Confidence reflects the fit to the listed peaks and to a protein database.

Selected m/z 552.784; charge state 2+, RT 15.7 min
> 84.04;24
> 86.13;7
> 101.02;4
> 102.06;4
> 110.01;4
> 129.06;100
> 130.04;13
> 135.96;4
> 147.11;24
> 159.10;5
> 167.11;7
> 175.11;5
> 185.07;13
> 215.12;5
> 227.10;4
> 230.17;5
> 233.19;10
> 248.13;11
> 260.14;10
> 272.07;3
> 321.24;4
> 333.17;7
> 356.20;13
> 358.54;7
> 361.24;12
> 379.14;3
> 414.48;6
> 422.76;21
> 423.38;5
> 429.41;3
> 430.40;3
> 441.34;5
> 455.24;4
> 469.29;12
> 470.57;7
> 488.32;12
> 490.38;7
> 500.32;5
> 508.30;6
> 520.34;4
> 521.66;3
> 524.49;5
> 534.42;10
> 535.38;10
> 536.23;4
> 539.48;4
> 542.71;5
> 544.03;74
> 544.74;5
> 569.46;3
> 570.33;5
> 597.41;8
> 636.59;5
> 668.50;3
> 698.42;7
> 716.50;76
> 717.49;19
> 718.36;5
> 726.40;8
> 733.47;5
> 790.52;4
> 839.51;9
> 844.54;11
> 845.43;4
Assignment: EMKPEEITK [almost certain]
PTMs: none
Intensity explained: 61%
Bond coverage: 6 of 8
Protein match: Alba 1 (TGME49_221380, S8GTT2)
Location: 133-141
What each peak is:
> 84.04;24 n/a
> 86.13;7 imm. L/I
> 101.02;4 n/a
> 102.06;4 n/a
> 110.01;4 n/a
> 129.06;100 y1-H2O
> 130.04;13 n/a
> 135.96;4 n/a
> 147.11;24 y1
> 159.10;5 n/a
> 167.11;7 n/a
> 175.11;5 n/a
> 185.07;13 n/a
> 215.12;5 n/a
> 227.10;4 n/a
> 230.17;5 y2-H2O
> 233.19;10 a2
> 248.13;11 y2
> 260.14;10 n/a
> 272.07;3 n/a
> 321.24;4 n/a
> 333.17;7 n/a
> 356.20;13 n/a
> 358.54;7 n/a
> 361.24;12 y3 or a3
> 379.14;3 n/a
> 414.48;6 n/a
> 422.76;21 y7++
> 423.38;5 n/a
> 429.41;3 n/a
> 430.40;3 n/a
> 441.34;5 n/a
> 455.24;4 n/a
> 469.29;12 b4-NH3
> 470.57;7 n/a
> 488.32;12 y8++
> 490.38;7 y4
> 500.32;5 n/a
> 508.30;6 n/a
> 520.34;4 n/a
> 521.66;3 n/a
> 524.49;5 n/a
> 534.42;10 n/a
> 535.38;10 n/a
> 536.23;4 n/a
> 539.48;4 n/a
> 542.71;5 n/a
> 544.03;74 precursor-H2O++
> 544.74;5 n/a
> 569.46;3 n/a
> 570.33;5 n/a
> 597.41;8 n/a
> 636.59;5 n/a
> 668.50;3 n/a
> 698.42;7 y6-H2O
> 716.50;76 y6
> 717.49;19 y6 13C
> 718.36;5 n/a
> 726.40;8 b6-H2O
> 733.47;5 n/a
> 790.52;4 n/a
> 839.51;9 b7-H2O
> 844.54;11 y7
> 845.43;4 y7 13C

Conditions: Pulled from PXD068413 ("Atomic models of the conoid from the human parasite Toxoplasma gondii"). The sample is from Toxoplasma gondii. The peptides come from proteins digested with trypsin. Note that the instrument was Orbitrap Eclipse. The fragment scans are low resolution (about ±0.5 m/z).